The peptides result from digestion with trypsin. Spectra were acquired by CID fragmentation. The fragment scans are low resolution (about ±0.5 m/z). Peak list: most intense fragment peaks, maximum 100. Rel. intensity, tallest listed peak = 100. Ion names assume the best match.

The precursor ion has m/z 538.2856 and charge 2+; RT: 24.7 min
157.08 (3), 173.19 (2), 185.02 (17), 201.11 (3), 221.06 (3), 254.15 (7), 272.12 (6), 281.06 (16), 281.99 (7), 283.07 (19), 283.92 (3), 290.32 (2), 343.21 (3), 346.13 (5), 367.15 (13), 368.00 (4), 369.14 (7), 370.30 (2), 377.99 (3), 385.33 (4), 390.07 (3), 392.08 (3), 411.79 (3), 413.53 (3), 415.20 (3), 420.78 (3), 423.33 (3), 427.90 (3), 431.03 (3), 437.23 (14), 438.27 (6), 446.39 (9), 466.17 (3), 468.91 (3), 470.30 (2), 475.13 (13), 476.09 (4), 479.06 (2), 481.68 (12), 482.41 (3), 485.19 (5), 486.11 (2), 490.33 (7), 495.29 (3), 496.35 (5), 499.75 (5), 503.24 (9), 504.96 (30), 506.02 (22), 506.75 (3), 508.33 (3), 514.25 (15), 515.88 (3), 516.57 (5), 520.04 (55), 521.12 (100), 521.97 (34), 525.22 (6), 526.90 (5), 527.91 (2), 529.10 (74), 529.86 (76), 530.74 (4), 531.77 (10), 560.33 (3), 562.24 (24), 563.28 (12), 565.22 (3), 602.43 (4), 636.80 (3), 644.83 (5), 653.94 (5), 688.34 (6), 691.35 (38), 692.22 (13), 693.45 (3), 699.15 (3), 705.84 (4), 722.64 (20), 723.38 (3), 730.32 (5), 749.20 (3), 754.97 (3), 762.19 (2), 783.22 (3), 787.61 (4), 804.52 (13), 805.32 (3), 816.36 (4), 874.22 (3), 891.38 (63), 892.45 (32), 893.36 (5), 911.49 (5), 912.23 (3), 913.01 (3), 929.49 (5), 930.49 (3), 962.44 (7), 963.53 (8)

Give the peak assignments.
p-H2O 2+ (529.10) | y8 (891.38) | y6 (691.35) | y8 iso1 (892.45) | y5 (562.24) | b2 (185.02) | b5 (514.25) | y8-H2O 2+ (437.23) | b4-H2O (367.15) | y4 (475.13) | y7 (804.52) | y6 iso1 (692.22) | y5 iso1 (563.28) | y9 2+ (481.68) | y8 2+ (446.39) | y9 (962.44) | b3-H2O (254.15) | b3 (272.12) | b9 (929.49) | b7 (730.32) | b9-H2O (911.49) | b4 (385.33) | b4-H2O iso1 (368.00) | y4 iso1 (476.09) | a2 (157.08) | b9 iso1 (930.49)

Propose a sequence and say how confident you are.
IASLESEAQK
Estimated confidence: firm, 99%
Runners-up: none